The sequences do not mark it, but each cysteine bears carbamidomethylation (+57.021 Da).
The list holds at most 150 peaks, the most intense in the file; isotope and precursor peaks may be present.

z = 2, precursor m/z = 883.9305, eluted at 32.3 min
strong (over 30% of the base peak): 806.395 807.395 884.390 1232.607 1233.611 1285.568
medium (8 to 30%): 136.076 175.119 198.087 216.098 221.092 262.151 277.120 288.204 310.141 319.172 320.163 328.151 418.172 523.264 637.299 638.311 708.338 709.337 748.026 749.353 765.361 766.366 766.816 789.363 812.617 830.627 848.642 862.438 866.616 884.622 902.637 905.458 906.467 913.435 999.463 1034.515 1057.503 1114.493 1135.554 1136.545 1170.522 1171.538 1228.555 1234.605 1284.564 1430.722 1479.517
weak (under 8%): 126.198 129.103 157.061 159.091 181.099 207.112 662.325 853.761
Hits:
  YGVNTPTEVPWFNSR (prob. 0.99)
PTMs: none
Chemical formula: C81H115N21O24
Calculated mass: 1765.8424 Da
Explained intensity: 51%
Cleavages seen: 10 of 14
From protein: SCF-associated factor 1 (SAF1, P38352)
Taxon: Saccharomyces cerevisiae
Observed mass: 1765.846 Da
Order not shown by the fragments: Y1-G2, N4-T5, P10-W11, F12-N13
Marked peaks:
- y(10)+, 1232.61
- y(6)+, 806.40
- y(10)+ 13C, 1233.61
- y(6)+ 13C, 807.40
- b(2)+, 221.09
- y(1)+, 175.12
- y(7)+, 905.46
- immonium Y, 136.08
- y(6)-NH3+, 789.36
- internal-NT, 216.10
- y(9)+, 1135.55
- internal-PTE, 328.15
- y(7)+ 13C, 906.47
- y(10)+ 13C2, 1234.61
- internal-NT-H2O, 198.09
- y(4)+, 523.26
- internal-PTE-H2O, 310.14
- y(8)+, 1034.52
- y(2)+, 262.15
- b(3)+, 320.16
- immonium W, 159.09

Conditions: Source species: Saccharomyces cerevisiae. Sample details: strain: BY4741; material: anti-HA immunoprecipitate of cell lysate; genotype: rub1 deletion expressing HA-tagged P. falciparum NEDD8; treatment: anti-HA immunoprecipitation; medium: YPD; extract: in-gel tryptic digest. Digestion: trypsin. Setup: Q Exactive HF, HCD.